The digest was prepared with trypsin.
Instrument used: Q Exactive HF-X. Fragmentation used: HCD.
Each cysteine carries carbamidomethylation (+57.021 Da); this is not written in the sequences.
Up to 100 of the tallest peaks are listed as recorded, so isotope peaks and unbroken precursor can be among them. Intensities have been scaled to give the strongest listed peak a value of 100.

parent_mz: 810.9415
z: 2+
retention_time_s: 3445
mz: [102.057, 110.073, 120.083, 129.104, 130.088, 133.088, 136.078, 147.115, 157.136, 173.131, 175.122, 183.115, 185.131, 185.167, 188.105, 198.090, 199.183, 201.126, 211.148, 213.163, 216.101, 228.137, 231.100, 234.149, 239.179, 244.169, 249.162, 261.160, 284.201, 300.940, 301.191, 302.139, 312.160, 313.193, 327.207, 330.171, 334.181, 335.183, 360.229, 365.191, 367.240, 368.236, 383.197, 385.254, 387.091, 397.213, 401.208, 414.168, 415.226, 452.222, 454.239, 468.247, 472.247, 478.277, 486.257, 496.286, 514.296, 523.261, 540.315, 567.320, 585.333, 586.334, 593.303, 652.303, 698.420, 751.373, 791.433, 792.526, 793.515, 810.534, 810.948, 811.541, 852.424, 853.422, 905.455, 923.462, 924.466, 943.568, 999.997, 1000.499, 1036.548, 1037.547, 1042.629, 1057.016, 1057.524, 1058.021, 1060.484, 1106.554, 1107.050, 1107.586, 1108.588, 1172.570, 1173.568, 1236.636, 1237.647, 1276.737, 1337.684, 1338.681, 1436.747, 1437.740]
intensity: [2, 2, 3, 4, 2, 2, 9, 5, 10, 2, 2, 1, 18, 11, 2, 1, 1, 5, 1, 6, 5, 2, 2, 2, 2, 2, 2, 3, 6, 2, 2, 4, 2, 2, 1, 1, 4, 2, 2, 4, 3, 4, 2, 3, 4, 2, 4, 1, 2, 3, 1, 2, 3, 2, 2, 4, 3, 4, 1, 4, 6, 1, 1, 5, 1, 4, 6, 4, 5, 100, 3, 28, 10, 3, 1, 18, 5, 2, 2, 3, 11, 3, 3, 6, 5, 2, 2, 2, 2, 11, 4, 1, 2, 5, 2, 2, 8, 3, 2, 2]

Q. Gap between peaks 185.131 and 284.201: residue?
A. With a residue mass of 99.068, valine (V) matches the gap of 99.070.

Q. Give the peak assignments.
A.
- 102.057: imm E
- 129.104: y1-H2O
- 130.088: y1-NH3
- 147.115: y1
- 157.136: a2
- 173.131: int. VT-CO
- 183.115: int. VT-H2O
- 185.131: b2
- 185.167: int. IV-CO
- 201.126: int. VT
- 213.163: int. IV
- 231.100: int. TE
- 284.201: b3
- 302.139: int. TEA
- 312.160: int. VTE-H2O
- 330.171: int. VTE
- 365.191: y3
- 367.240: b4-H2O
- 385.254: b4
- 401.208: int. VTEA
- 415.226: int. TEAI
- 452.222: y4
- 496.286: b5-H2O
- 514.296: b5
- 523.261: y5
- 567.320: b6-H2O
- 585.333: b6
- 586.334: b6 isotope
- 652.303: y6
- 698.420: b7
- 751.373: y7
- 852.424: y8
- 853.422: y8 isotope
- 905.455: y9-H2O
- 923.462: y9
- 924.466: y9 isotope
- 1036.548: y10
- 1037.547: y10 isotope
- 1107.586: y11
- 1108.588: y11 isotope
- 1236.636: y12
- 1237.647: y12 isotope
- 1337.684: y13
- 1338.681: y13 isotope
- 1436.747: y14
- 1437.740: y14 isotope

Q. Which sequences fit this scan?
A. AIVTEAIATVEASSMK
Estimated confidence: secure
Alternatives: none

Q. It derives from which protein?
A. Aspartyl-tRNA amidotransferase (CKN69_09715, A0A2R7ZZX7, Carnobacterium divergens), residues 101 to 116.

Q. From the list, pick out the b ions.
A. b2, b3, b4, b5, b6 and b7.